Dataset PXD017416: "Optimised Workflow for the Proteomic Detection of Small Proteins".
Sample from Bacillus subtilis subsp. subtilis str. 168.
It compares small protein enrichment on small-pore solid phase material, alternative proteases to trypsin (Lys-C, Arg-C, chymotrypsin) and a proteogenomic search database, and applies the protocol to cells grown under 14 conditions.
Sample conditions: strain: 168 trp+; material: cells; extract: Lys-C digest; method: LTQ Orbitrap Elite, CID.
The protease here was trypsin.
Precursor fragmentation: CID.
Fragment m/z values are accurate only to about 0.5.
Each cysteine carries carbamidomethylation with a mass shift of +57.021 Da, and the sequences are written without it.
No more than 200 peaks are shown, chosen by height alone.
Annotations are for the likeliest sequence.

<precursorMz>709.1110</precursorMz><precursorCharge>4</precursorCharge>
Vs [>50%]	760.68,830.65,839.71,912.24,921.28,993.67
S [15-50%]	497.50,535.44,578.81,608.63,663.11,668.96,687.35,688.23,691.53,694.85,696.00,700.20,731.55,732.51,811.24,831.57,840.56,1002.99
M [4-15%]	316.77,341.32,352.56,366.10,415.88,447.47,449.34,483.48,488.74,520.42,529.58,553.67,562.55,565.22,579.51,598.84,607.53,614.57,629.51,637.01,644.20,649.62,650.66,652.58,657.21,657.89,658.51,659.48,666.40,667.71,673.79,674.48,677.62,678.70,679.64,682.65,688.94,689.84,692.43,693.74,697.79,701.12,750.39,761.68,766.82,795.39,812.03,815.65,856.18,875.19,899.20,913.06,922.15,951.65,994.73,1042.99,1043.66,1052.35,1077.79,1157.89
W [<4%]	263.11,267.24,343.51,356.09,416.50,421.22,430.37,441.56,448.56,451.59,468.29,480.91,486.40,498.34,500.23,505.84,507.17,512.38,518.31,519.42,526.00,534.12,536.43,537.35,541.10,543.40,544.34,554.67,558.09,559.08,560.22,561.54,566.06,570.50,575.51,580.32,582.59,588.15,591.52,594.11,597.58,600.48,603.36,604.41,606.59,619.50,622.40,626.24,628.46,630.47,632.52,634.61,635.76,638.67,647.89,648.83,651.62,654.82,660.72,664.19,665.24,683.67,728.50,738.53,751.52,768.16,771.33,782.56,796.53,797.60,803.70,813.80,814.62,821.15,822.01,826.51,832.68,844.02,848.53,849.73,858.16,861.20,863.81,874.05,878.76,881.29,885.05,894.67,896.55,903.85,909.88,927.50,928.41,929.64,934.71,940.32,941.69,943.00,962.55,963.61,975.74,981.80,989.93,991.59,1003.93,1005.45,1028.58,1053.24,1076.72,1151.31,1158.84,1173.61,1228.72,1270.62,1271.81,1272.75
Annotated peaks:
415.88 b8++
497.50 b9++
535.44 b5
536.43 b5 M+1
578.81 b10++
607.53 b11++
614.57 y16+++ or b6-H2O
629.51 y5
632.52 b6
657.89 b12++
668.96 y17+++
731.55 b7
732.51 b7 M+1
760.68 y13++
811.24 y14++
830.65 b8
831.57 b8 M+1
839.71 y15++
912.24 y16-H2O++
921.28 y16++
993.67 b9
994.73 b9 M+1
Peptide: IHANVPVVYYGTGEENDFQARNIVK (confident, 99%)
Molecular formula: C127H193N35O39; Calculated mass: 2832.4195 Da; Share of listed intensity explained: 44%; Protein: UDP-N-acetylmuramate--L-alanine ligase (murC, P40778); Residues: 212-236; Observed mass: 2832.415 Da